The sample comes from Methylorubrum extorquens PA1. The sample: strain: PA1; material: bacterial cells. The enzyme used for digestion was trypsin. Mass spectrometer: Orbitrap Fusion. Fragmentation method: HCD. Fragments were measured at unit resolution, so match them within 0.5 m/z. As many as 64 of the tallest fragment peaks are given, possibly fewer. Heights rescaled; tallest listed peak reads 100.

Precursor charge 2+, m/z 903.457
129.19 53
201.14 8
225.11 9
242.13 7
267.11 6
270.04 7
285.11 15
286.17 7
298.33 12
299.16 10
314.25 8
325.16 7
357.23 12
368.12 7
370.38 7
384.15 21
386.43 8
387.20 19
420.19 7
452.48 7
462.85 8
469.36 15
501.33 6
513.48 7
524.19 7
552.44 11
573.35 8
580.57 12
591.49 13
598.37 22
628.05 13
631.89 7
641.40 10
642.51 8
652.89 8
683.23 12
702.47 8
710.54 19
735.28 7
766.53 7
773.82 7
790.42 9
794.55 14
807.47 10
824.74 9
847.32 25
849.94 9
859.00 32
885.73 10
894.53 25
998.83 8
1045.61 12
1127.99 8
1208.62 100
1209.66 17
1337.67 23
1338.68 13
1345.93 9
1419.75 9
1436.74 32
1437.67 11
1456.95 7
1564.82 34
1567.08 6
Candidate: LKGAVEPYFREEPAEA 99%
Chemical formula: C82H124N20O26; Matched intensity: 46%; Backbone bonds with an ion: 7 of 15; Protein match: DUF3297 family protein (BK022_07320, A0A1S1P7L2); Measured neutral mass: 1804.899 Da
Ions assigned: 201.14 -> y(2)-H2O, 225.11 -> b(2)-NH3, 242.13 -> b(2), 370.38 -> b(4), 387.20 -> y(4), 452.48 -> b(5)-NH3, 469.36 -> b(5), 598.37 -> b(6), 773.82 -> y(14)-H2O++, 794.55 -> b(14)++, 859.00 -> b(15)++, 894.53 -> p-H2O++, 1208.62 -> y(10), 1209.66 -> y(10) isotope, 1337.67 -> y(11), 1338.68 -> y(11) isotope, 1419.75 -> b(12), 1436.74 -> y(12), 1437.67 -> y(12) isotope, 1564.82 -> y(14)